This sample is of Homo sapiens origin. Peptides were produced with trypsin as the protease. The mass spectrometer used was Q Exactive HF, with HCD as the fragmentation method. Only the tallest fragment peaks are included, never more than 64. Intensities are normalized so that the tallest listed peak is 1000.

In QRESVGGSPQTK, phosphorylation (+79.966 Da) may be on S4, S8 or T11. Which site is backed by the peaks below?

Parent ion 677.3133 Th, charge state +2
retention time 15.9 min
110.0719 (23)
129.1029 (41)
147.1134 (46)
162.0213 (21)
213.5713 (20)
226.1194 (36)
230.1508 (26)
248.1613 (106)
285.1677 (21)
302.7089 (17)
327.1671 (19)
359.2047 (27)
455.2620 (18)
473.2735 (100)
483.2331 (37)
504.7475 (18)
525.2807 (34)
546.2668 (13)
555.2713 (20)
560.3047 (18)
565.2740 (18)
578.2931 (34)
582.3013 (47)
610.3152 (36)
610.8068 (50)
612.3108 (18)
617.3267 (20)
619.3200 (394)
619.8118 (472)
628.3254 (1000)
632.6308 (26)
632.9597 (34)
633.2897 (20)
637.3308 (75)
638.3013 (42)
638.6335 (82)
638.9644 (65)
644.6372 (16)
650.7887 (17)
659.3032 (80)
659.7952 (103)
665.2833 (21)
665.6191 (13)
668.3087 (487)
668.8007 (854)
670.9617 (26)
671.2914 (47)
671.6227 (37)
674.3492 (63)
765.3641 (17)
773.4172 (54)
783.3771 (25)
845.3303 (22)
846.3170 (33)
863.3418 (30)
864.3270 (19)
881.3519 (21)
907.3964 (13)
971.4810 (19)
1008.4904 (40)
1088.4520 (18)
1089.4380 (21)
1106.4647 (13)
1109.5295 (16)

The signal assigned to y6+ at 617.3267, y7+ at 674.3492 and y8+ at 773.4172 is compatible with S4 and not with S8. Agreement with y2+ at 248.1613, y4+ at 473.2735 and y7+ at 674.3492 is found for S4 but not for T11. The modification is on S4: QRES(ph)VGGSPQTK.

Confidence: 0.99
Interpreted peaks: 129.1029 = y1-H2O+, 147.1134 = y1+, 226.1194 = int PQ, 230.1508 = y2-H2O+, 248.1613 = y2+, 285.1677 = b2+, 327.1671 = int PQT, 455.2620 = y4-H2O+, 473.2735 = y4+, 483.2331 = b4-H3PO4+, 504.7475 = b10-H3PO4++, 555.2713 = b11-H3PO4++, 560.3047 = y5+, 582.3013 = b5-H3PO4+, 617.3267 = y6+, 628.3254 = parent-H3PO4++, 668.3087 = parent-H2O++, 668.8007 = parent-NH3++, 674.3492 = y7+, 773.4172 = y8+, 783.3771 = b8-H3PO4+, 863.3418 = b8-H2O+, 864.3270 = b8-NH3+, 881.3519 = b8+, 971.4810 = y10-H3PO4+, 1008.4904 = b10-H3PO4+, 1088.4520 = b10-H2O+, 1089.4380 = b10-NH3+, 1106.4647 = b10+, 1109.5295 = b11-H3PO4+